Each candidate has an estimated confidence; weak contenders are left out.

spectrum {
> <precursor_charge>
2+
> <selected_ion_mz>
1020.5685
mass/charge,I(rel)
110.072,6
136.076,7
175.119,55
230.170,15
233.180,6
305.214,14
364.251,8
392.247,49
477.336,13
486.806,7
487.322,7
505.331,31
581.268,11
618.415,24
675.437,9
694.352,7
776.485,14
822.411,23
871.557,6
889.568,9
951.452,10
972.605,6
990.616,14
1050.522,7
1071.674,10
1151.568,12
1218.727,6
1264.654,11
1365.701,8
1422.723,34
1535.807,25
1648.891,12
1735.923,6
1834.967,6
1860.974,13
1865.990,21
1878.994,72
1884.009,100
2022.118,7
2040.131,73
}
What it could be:
- (tmtpro)-SILGTLTVEQIYQDR 0.99
PTMs: a TMTpro tag on the N-terminus
Calculated mass: 2039.1224 Da
Intensity explained: 67%
Backbone bonds with an ion: 12 of 14
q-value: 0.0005
Protein: Flotillin-2 (FLOT2, Q14254)
Location: 113-127
Labelled peaks: Y immonium (136.076), y1+ (175.119), intact tag (305.214), a1+ (364.251), b1+ (392.247), a2+ (477.336), b2-H2O+ (487.322), b2+ (505.331), y4+ (581.268), b3+ (618.415), b4+ (675.437), y5+ (694.352), b5+ (776.485), y6+ (822.411), b6-H2O+ (871.557), b6+ (889.568), y7+ (951.452), b7-H2O+ (972.605), b7+ (990.616), y8+ (1050.522), b8-H2O+ (1071.674), y9+ (1151.568), b9+ (1218.727), y10+ (1264.654), y11+ (1365.701), y12+ (1422.723), y13+ (1535.807), y14+ (1648.891), p+ (2040.131)

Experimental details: Material from Homo sapiens was analysed. Protein cleavage by trypsin. Instrument: Q Exactive HF-X. Fragment m/z values are singly charged equivalents where a charge could be assigned, and as recorded otherwise.